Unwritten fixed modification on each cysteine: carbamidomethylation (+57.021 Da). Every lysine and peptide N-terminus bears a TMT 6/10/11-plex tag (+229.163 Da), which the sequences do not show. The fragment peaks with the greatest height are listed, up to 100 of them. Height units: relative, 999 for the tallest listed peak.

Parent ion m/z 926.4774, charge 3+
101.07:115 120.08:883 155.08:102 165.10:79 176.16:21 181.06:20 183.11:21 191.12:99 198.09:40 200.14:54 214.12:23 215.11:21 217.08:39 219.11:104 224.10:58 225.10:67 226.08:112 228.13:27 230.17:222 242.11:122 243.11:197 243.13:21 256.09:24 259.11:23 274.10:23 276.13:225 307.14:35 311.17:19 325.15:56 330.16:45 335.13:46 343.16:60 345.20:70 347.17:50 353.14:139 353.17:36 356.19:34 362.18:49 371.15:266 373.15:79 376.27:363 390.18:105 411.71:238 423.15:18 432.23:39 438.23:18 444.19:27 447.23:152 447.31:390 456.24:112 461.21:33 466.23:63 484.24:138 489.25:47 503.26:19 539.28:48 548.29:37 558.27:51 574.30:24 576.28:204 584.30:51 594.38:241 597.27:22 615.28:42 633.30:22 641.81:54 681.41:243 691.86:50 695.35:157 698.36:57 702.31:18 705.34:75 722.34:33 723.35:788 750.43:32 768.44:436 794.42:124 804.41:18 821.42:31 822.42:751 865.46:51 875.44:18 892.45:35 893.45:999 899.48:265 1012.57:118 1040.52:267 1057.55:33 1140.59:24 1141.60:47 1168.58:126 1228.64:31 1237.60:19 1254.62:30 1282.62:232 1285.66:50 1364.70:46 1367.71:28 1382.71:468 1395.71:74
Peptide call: DSGSFVAFQNIPGSELMSSFAK (0.99)
Modified residues: only the fixed ones | Chemical formula: C119[13C]8H195N27[15N]2O38S | Monoisotopic mass: 2776.4148 Da | Error: -1.6 ppm | Species: Homo sapiens | Stretches of unproven order: none
Fragment assignments: 101.07 -> imm(Q), 120.08 -> imm(F), 155.08 -> int. PG, 191.12 -> int. AF-CO, 200.14 -> int. NI-CO, 215.11 -> int. QN-CO, 217.08 -> int. SE, 219.11 -> int. AF, 224.10 -> int. PGS-H2O, 228.13 -> int. NI, 230.17 -> intact tag, 242.11 -> int. PGS, 243.11 -> int. QN, 243.13 -> int. EL, 256.09 -> int. GSE-H2O, 274.10 -> int. GSE, 276.13 -> int. FQ, 330.16 -> int. SEL, 345.20 -> b1, 347.17 -> int. AFQ, 356.19 -> int. QNI, 371.15 -> int. PGSE, 376.27 -> y1, 390.18 -> int. FQN, 432.23 -> b2, 447.31 -> y2, 461.21 -> int. AFQN, 484.24 -> int. PGSEL, 489.25 -> b3, 503.26 -> int. FQNI, 548.29 -> a4, 558.27 -> b4-H2O, 576.28 -> b4, 594.38 -> y3, 615.28 -> int. PGSELM, 681.41 -> y4, 691.86 -> y11^2+, 695.35 -> a5, 705.34 -> b5-H2O, 723.35 -> b5, 750.43 -> y5-H2O, 768.44 -> y5, 794.42 -> a6, 804.41 -> b6-H2O, 822.42 -> b6, 865.46 -> a7, 875.44 -> b7-H2O, 893.45 -> b7, 899.48 -> y6, 1012.57 -> y7, 1040.52 -> b8, 1140.59 -> a9, 1141.60 -> y8, 1168.58 -> b9, 1228.64 -> y9, 1254.62 -> a10, 1282.62 -> b10, 1285.66 -> y10, 1364.70 -> y11-H2O, 1367.71 -> a11, 1382.71 -> y11, 1395.71 -> b11

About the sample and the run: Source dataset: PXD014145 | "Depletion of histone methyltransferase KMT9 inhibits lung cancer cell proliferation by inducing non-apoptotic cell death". Sample species: Homo sapiens. Cleavage enzyme: trypsin. Instrument: Q Exactive (fragmentation by HCD).